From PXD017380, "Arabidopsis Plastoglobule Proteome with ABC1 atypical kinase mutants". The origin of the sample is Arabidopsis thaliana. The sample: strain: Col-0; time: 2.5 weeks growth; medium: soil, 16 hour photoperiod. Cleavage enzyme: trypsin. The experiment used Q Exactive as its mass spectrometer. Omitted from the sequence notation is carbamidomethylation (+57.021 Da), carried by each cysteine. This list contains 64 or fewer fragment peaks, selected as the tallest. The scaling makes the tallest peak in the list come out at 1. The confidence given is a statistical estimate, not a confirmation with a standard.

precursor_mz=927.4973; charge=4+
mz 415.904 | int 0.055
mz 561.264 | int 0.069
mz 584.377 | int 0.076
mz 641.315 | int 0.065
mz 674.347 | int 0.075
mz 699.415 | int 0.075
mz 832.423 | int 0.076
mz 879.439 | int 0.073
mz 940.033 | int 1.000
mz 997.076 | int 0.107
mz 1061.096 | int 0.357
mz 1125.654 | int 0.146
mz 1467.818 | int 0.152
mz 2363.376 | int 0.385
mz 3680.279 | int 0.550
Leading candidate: FEQGVIGTPQLTDSIEIPESVEVLGQKIDLNPIK
Match confidence: possible
Precursor neutral mass: 3705.960 Da
Fragment assignments: 561.264 (b5); 584.377 (y5); 641.315 (internal PESVEV); 674.347 (b6); 699.415 (y6); 832.423 (b8); 940.033 (y17²⁺); 1061.096 (y19²⁺); 1125.654 (y10)